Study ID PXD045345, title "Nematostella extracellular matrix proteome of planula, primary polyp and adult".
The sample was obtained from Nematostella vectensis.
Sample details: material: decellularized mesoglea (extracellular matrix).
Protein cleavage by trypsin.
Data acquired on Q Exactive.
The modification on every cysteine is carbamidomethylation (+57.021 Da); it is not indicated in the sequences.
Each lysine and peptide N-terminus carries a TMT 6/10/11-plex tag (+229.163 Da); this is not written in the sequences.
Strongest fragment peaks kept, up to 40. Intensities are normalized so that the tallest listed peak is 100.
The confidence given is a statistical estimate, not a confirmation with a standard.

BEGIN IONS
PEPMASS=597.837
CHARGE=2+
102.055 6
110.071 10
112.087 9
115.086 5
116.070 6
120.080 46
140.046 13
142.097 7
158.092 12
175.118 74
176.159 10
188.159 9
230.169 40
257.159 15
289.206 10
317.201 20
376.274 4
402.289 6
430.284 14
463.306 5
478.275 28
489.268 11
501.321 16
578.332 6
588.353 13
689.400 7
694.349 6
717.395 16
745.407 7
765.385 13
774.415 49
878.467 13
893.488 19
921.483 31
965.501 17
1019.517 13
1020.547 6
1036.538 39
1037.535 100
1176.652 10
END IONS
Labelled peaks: y1 +R = 175.12 | y4 +GFV = 478.28 | y6 +SE = 694.35 | y7 +A = 765.39 | y8 +L = 878.47 | b1 +S = 317.20 | b2 +L = 430.28 | b3 +A = 501.32 | b4 +S = 588.35 | b5 +E = 717.40 | b6 +G = 774.42 | b7 +F = 921.48 | b8 +V = 1020.55 | y1-NH3 = 158.09 | y2-NH3 = 257.16 | a1 = 289.21 | a2 = 402.29 | a5 = 689.40 | a7 = 893.49 | E immonium = 102.06 | R-NH3 immonium = 112.09 | F immonium = 120.08 | cleaved tag = 230.17
Sequence: SLASEGFVR, probability 0.99
Modified residues: only the fixed ones | Molecular formula: C50[13C]4H88N13[15N]O16 | Calculated mass: 1193.6607 Da | Bond coverage: 8 of 8 | Species: Nematostella vectensis | Observed mass: 1193.659 Da | Order not fixed by the main ion series: none